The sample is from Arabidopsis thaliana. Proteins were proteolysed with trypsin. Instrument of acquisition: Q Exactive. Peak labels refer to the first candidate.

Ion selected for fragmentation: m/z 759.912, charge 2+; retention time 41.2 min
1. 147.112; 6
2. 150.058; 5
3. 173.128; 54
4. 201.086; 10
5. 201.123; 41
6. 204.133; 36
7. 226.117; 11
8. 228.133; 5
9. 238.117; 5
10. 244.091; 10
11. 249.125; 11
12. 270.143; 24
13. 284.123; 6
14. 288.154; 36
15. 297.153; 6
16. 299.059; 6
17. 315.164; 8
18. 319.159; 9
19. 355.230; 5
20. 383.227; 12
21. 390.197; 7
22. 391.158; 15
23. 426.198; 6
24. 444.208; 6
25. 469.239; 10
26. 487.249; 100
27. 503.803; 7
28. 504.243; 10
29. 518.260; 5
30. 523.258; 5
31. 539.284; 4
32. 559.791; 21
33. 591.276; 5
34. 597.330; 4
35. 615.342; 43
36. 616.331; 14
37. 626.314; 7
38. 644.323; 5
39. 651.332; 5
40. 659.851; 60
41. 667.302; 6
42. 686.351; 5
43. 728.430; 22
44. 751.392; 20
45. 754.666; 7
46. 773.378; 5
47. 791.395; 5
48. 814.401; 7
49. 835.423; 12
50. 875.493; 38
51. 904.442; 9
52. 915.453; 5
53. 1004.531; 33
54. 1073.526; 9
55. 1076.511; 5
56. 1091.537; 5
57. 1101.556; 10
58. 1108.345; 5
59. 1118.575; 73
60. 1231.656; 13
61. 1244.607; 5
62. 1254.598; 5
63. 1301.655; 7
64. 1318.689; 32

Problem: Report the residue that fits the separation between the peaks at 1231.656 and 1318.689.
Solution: Between the peaks lies a gap of 87.033, matching serine (S), for which the residue mass is 87.032.

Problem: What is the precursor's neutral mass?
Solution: The calculation (m/z − 1.00728) × 2 returns 1517.809 Da.

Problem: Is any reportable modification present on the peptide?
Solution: No, nothing to report.

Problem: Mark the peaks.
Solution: y1 +K (147.112), y2 +G (204.133), y3 +D (319.159), y4 +A (390.197), y5 +P (487.249), y6 +K (615.342), y7 +L (728.430), y8 +F (875.493), y9 +E (1004.531), y10 +N (1118.575), y10(2+) (559.791), y11 +I (1231.656), y11(2+) (616.331), y12 +S (1318.689), y12(2+) (659.851), b2 +SL (201.123), b3 +S (288.154), b6 +INE (644.323), b7 +F (791.395), y5-18 (469.239), y6-18 (597.330), y10-17 (1101.556), y12-17 (1301.655), y12-17(2+) (651.332), b3-18 (270.143), b4-18 (383.227), b6-18 (626.314), b7-18 (773.378), a2 (173.128), p-17(2+) (751.392), int. IN (228.133), int. NE (244.091), int. PAD (284.123), int. SIN-18 (297.153), int. SIN (315.164), int. NEF (391.158), int. SINE (444.208), int. INEF (504.243)

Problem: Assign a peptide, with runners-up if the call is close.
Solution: SLSINEFLKPADGK
Confidence in the match: almost certain
Could also be: none

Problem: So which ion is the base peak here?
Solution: The identity of the m/z 487.249 peak is y5: the last 5 residues (PADGK), charge 1+.

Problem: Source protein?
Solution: RGG repeats nuclear RNA binding protein B (RGGB, O23593), residues 285 to 298 (shared; other genes: 3).